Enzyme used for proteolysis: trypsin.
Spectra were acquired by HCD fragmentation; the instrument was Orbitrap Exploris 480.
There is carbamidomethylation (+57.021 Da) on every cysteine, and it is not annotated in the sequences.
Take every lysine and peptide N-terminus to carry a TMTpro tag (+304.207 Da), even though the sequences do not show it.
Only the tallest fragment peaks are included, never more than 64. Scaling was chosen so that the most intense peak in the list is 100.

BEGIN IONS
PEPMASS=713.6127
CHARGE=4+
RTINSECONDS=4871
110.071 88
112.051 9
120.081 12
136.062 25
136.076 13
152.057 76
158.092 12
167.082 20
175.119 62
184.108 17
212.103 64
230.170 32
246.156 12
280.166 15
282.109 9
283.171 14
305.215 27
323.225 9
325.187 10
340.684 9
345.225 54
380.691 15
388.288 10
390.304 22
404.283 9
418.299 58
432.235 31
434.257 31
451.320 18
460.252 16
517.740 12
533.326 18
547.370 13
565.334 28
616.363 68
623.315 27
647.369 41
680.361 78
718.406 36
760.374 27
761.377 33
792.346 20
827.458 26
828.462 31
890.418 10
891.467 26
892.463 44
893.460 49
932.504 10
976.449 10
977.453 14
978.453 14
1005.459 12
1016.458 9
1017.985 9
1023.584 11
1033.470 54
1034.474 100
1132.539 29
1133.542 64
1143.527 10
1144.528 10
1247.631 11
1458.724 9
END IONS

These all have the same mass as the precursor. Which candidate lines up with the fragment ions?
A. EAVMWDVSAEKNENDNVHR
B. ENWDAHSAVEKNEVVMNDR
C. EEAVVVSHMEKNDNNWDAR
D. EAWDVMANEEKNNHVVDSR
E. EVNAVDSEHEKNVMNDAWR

Choice E (EVNAVDSEHEKNVMNDAWR). How many b and y ions match? 2 for A, 4 for B, 3 for C, 2 for D and 10 for E.

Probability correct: 0.99
Fragment annotation: 110.07 -> immonium H, 158.09 -> y1-NH3, 175.12 -> y1, 305.22 -> intact tag, 432.24 -> y3, 434.26 -> b1, 533.33 -> b2, 647.37 -> b3, 718.41 -> b4, 792.35 -> y6, 932.50 -> b6, 1005.46 -> y8, 1017.99 -> y14(2+)
Likely also present: IM(+15.99)DPNIVGSEHYDVAR (3+, m/z 712.70): 246.16 -> y2, 345.23 -> y3, 460.25 -> y4, 565.33 -> b2, 623.32 -> y5, 680.36 -> b3, 760.37 -> y6, 976.45 -> y8, 1033.47 -> y9, 1132.54 -> y10